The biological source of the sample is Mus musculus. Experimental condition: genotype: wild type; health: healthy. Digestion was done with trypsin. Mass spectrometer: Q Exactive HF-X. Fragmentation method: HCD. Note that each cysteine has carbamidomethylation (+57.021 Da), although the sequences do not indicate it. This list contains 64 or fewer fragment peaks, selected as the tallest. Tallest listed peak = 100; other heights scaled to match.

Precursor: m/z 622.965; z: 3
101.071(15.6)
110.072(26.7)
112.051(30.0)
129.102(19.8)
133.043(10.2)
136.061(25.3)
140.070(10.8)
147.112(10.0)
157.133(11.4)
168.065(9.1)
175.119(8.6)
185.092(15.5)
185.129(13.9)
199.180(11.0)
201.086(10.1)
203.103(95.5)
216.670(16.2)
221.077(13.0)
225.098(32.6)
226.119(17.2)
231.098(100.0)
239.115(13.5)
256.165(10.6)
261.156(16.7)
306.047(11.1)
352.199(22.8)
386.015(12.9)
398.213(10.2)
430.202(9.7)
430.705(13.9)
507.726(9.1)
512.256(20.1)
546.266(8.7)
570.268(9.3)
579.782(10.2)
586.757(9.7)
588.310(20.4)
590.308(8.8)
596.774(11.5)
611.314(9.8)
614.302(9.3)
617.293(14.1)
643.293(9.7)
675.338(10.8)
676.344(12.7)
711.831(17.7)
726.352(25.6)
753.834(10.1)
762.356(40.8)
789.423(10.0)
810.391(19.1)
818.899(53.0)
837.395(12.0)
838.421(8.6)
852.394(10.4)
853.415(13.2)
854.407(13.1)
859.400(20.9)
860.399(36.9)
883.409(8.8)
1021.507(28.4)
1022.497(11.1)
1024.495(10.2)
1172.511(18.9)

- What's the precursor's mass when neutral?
  Using (m/z − 1.00728) × 3, the mass is 1865.873 Da.

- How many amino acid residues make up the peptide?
  16 residues.

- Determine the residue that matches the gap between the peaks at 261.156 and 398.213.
  Gap: 137.057 | Match: histidine (H) | Residue mass: 137.059

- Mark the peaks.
  y1 147.11
y2 261.16
y3 398.21
y4 512.26
y5 611.31
y6 726.35
y7 854.41
y8²⁺ 507.73
y10 1172.51
y10²⁺ 586.76
y11²⁺ 643.29
y12²⁺ 711.83
y13²⁺ 762.36
y14²⁺ 818.90
y14³⁺ 546.27
y15²⁺ 883.41
b2 231.10
y1-H2O 129.10
y7-NH3 837.40
y13-NH3²⁺ 753.83
y14-NH3²⁺ 810.39
a2 203.10
prec-NH3³⁺ 617.29
internal TH 239.12
internal ITH 352.20
Q immonium 101.07
H immonium 110.07
C(cam) immonium 133.04

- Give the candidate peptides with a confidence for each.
  1) TEITHLGTCQDVNHNK	secure, 99%